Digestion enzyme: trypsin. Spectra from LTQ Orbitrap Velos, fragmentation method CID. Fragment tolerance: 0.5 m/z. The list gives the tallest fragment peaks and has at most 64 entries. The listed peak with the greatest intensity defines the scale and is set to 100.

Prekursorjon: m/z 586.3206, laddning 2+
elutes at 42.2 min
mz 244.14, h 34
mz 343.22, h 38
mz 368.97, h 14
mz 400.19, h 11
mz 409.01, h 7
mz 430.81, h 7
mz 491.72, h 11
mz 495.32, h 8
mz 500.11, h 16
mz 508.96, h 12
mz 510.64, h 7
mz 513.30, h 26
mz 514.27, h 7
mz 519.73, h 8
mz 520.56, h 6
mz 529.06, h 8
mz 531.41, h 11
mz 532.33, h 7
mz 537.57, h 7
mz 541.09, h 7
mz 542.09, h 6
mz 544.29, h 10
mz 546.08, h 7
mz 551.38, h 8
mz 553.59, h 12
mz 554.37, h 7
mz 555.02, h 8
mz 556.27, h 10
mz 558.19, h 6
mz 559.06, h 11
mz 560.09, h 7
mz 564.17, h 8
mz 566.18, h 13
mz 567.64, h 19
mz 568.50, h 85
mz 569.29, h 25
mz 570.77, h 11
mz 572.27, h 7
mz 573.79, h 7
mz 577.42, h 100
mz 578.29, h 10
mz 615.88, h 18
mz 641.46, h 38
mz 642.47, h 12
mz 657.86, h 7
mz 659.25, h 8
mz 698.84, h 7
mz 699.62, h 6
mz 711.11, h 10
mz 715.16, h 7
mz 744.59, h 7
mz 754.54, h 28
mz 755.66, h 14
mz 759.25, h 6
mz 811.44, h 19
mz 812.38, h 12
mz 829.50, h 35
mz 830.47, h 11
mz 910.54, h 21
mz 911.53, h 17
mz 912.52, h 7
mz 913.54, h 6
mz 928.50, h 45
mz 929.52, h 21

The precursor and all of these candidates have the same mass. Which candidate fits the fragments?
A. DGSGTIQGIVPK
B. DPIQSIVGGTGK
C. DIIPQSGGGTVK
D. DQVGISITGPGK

Selected: A, DGSGTIQGIVPK. Count of matched b and y ions: 12 for A, 2 for B, 4 for C and 9 for D.

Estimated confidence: secure, 99%
Marked peaks: 244.14 -> y(2) | 343.22 -> y(3) | 400.19 -> b(5)-H2O | 495.32 -> y(5)-H2O | 513.30 -> y(5) or b(6)-H2O | 529.06 -> y(11)²⁺ | 531.41 -> b(6) | 577.42 -> parent-H2O²⁺ | 641.46 -> y(6) | 642.47 -> y(6) M+1 | 659.25 -> b(7) | 754.54 -> y(7) | 755.66 -> y(7) M+1 | 811.44 -> b(9)-H2O | 829.50 -> b(9) | 830.47 -> b(9) M+1 | 910.54 -> b(10)-H2O | 928.50 -> b(10) | 929.52 -> b(10) M+1